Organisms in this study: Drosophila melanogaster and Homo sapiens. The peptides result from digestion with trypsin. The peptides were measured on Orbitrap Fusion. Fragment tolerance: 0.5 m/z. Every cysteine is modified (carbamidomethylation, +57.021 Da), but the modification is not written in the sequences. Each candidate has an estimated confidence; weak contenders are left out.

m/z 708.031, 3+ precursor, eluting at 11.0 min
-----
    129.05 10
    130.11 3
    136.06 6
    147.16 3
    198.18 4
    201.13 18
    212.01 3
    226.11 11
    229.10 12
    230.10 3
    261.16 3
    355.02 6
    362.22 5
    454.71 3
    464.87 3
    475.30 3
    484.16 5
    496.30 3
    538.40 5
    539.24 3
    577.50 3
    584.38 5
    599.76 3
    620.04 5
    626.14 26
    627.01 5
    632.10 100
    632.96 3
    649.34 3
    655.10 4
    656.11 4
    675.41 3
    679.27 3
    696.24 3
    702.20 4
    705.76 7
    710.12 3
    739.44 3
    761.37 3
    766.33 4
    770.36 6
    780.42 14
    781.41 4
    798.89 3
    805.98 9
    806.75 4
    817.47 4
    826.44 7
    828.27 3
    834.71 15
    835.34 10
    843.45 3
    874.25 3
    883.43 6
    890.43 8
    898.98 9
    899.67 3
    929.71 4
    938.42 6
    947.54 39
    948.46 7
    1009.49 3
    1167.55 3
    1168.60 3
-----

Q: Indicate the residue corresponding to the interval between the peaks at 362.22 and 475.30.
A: Gap 113.08: leucine or isoleucine (L/I), residue mass 113.08.

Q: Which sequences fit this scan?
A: VEPQEETAAGTTKPAHITNK, probability 0.99

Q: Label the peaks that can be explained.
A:
632.10,y18+++
947.54,y18++
626.14,y18-H2O+++
201.13,a2
834.71,y16++
780.42,y7
229.10,b2
129.05,y1-H2O
898.98,y17++
620.04,y12++
584.38,y11++
362.22,y3
781.41,y7 iso1
261.16,y2
1167.55,y11
1009.49,y9
475.30,y4
147.16,y1
1168.60,y11 iso1